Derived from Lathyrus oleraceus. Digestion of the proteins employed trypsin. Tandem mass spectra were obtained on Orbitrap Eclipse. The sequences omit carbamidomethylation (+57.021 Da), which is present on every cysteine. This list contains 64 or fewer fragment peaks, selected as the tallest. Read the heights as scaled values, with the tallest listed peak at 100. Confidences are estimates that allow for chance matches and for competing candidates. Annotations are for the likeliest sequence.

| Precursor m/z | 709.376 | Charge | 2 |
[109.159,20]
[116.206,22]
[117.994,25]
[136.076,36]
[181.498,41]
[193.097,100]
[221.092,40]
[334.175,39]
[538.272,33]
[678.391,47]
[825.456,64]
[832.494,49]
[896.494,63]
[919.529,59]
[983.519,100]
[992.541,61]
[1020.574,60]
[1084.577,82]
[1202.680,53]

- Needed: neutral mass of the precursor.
  M = (m/z − 1.00728) × 2 = 1416.737 Da.

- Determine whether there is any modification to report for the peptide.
  Yes, oxidation on M10.

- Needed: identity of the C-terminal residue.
  Residue: lysine (K).

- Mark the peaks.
  678.391 (y6); 825.456 (y7); 896.494 (y8); 983.519 (y9); 1084.577 (y10); 221.092 (b2); 334.175 (b3); 832.494 (y8-CH4SO); 919.529 (y9-CH4SO); 1020.574 (y10-CH4SO); 193.097 (a2); 136.076 (Y immonium)

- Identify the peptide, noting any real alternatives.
  #1 GYLTSAFLTM(+15.99)GLK, confident

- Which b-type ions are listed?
  b2 and b3.

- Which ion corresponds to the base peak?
  The ion y9 accounts for m/z 983.519: the last 9 residues (SAFLTMGLK), charge 1+.

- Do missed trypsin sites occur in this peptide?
  No site was missed.

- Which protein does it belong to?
  Uncharacterized protein (KIW84_050580, A0A9D4WIW2, Pisum sativum), residues 216 to 228 (not unique: other genes encoding it, 1).